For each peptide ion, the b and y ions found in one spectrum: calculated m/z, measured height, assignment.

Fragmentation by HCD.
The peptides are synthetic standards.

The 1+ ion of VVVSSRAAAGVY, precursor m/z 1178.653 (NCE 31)
<peaks>
199.144: 37 "b2"
298.213: 18 "b3"
628.378: 100 "b6"
699.415: 21 "b7"
707.383: 15 "y7"
770.452: 25 "b8"
794.416: 23 "y8"
841.489: 23 "b9"
898.510: 24 "b10"
997.579: 83 "b11"
</peaks>

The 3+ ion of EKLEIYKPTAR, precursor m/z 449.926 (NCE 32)
<peaks>
175.119: 6 "y1"
222.632: 19 "y4(2+)"
246.156: 2 "y2"
258.145: 2 "b2"
286.679: 4 "y5(2+)"
347.204: 9 "y3"
368.211: 2 "y6(2+)"
371.229: 3 "b3"
424.753: 6 "y7(2+)"
444.257: 100 "y4"
489.274: 9 "y8(2+)"
500.271: 2 "b4"
545.816: 13 "y9(2+)"
572.352: 12 "y5"
609.864: 2 "y10(2+)"
613.356: 1 "b5"
735.415: 12 "y6"
776.419: 1 "b6"
848.499: 4 "y7"
977.541: 1 "y8"
1090.625: 1 "y9"
</peaks>

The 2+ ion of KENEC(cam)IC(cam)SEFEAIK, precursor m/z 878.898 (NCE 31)
<peaks>
147.113: 100 "y1"
258.145: 17 "b2"
260.197: 65 "y2"
331.234: 76 "y3"
372.188: 15 "b3"
460.277: 33 "y4"
501.230: 30 "b4"
575.729: 16 "b9(2+)"
607.345: 45 "y5"
628.786: 2 "y10(2+)"
649.263: 18 "b10(2+)"
661.261: 26 "b5"
713.784: 39 "b11(2+)"
736.388: 16 "y6"
749.303: 28 "b12(2+)"
750.329: 2 "y12(2+)"
774.345: 58 "b6"
805.845: 2 "b13(2+)"
814.850: 6 "y13(2+)"
823.420: 44 "y7"
934.376: 30 "b7"
983.450: 98 "y8"
1021.408: 14 "b8"
1096.534: 42 "y9"
1150.450: 64 "b9"
1256.565: 52 "y10"
1297.519: 21 "b10"
1385.608: 21 "y11"
1426.561: 28 "b11"
1497.599: 56 "b12"
1499.651: 44 "y12"
1610.682: 25 "b13"
1628.693: 24 "y13"
</peaks>

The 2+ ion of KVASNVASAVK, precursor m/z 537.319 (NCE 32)
<peaks>
147.113: 100 "y1"
228.171: 19 "b2"
246.181: 20 "y2"
299.208: 5 "b3"
317.218: 11 "y3"
379.214: 9 "b8(2+)"
404.250: 18 "y4"
473.272: 4 "y10(2+)"
475.287: 15 "y5"
500.283: 7 "b5"
599.351: 9 "b6"
670.388: 6 "b7"
688.399: 9 "y7"
757.420: 10 "b8"
775.431: 90 "y8"
828.457: 30 "b9"
846.468: 87 "y9"
927.526: 28 "b10"
945.536: 37 "y10"
</peaks>

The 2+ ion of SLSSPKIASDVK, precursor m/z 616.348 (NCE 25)
<peaks>
147.113: 24 "y1"
201.123: 16 "b2"
246.181: 100 "y2"
288.155: 4 "b3"
361.208: 1 "y3"
375.187: 1 "b4"
429.258: 5 "y8(2+)"
448.240: 2 "y4"
472.774: 9 "y9(2+)"
493.761: 2 "b10(2+)"
516.290: 32 "y10(2+)"
519.277: 4 "y5"
543.295: 1 "b11(2+)"
572.832: 3 "y11(2+)"
600.335: 2 "b6"
632.361: 4 "y6"
713.419: 5 "b7"
760.456: 1 "y7"
784.456: 3 "b8"
857.509: 22 "y8"
871.488: 1 "b9"
944.541: 6 "y9"
986.515: 97 "b10"
1031.573: 22 "y10"
1085.584: 18 "b11"
</peaks>

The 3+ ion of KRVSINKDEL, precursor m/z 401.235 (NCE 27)
<peaks>
132.102: 74 "y1"
143.105: 1 "b2(2+)"
192.640: 3 "b3(2+)"
236.156: 6 "b4(2+)"
261.145: 1 "y2"
285.203: 4 "b2"
292.698: 7 "b5(2+)"
349.719: 8 "b6(2+)"
366.200: 2 "y6(2+)"
384.272: 5 "b3"
413.767: 18 "b7(2+)"
471.280: 64 "b8(2+)"
504.266: 37 "y4"
535.801: 64 "b9(2+)"
537.301: 27 "y9(2+)"
584.388: 15 "b5"
618.309: 100 "y5"
698.431: 31 "b6"
731.393: 8 "y6"
818.425: 4 "y7"
826.526: 5 "b7"
941.553: 2 "b8"
</peaks>

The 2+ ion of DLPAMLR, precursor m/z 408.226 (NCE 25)
<peaks>
175.119: 2 "y1"
229.118: 7 "b2"
288.203: 1 "y2"
294.170: 100 "y5(2+)"
419.243: 7 "y3"
490.281: 14 "y4"
587.333: 53 "y5"
</peaks>

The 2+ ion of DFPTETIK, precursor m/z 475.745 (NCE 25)
<peaks>
147.113: 1 "y1"
260.197: 1 "y2"
263.103: 15 "b2"
344.697: 100 "y6(2+)"
360.155: 1 "b3"
361.245: 1 "y3"
418.232: 2 "y7(2+)"
490.287: 2 "y4"
591.335: 7 "y5"
688.388: 89 "y6"
</peaks>